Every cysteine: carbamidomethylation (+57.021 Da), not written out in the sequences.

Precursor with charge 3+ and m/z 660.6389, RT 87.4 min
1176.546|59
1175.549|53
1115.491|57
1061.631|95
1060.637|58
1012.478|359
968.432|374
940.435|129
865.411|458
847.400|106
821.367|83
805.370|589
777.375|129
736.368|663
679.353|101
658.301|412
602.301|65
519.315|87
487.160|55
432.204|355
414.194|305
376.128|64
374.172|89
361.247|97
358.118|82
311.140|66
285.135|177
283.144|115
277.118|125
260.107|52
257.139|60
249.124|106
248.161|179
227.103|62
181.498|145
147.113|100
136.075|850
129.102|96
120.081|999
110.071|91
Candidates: {"HFFPEFYFEGCSAITK": 0.99}
Modifications: only the fixed ones | Explained intensity: 90% | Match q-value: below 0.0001 | Neutral mass: 1978.895 Da | Order not fixed by the main ion series: H1-F2, P4-E5, G10-C11, S12-A13
Ion assignments:
1176.546|59 (y10 iso1)
1175.549|53 (y10)
1115.491|57 (?)
1061.631|95 (?)
1060.637|58 (?)
1012.478|359 (y9)
968.432|374 (b7)
940.435|129 (a7)
865.411|458 (y8)
847.400|106 (y8-H2O)
821.367|83 (?)
805.370|589 (b6)
777.375|129 (a6)
736.368|663 (y7)
679.353|101 (?)
658.301|412 (b5)
602.301|65 (?)
519.315|87 (y5)
487.160|55 (?)
432.204|355 (b3)
414.194|305 (b3-H2O)
376.128|64 (int(GCSA))
374.172|89 (int(FPE))
361.247|97 (y3)
358.118|82 (?)
311.140|66 (int(FY))
285.135|177 (b2)
283.144|115 (int(FY-CO))
277.118|125 (int(EF))
260.107|52 (?)
257.139|60 (a2)
249.124|106 (int(EF-CO))
248.161|179 (y2)
227.103|62 (int(PE))
181.498|145 (?)
147.113|100 (y1)
136.075|850 (immonium Y)
129.102|96 (y1-H2O)
120.081|999 (immonium F)
110.071|91 (immonium H)

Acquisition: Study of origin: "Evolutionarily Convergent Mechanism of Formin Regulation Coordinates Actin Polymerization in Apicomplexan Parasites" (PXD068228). Species sampled: Toxoplasma gondii ME49. The sample: strain: ME49; extract: in-gel tryptic digest. Digestion enzyme: trypsin. Instrument for these spectra: Orbitrap Eclipse.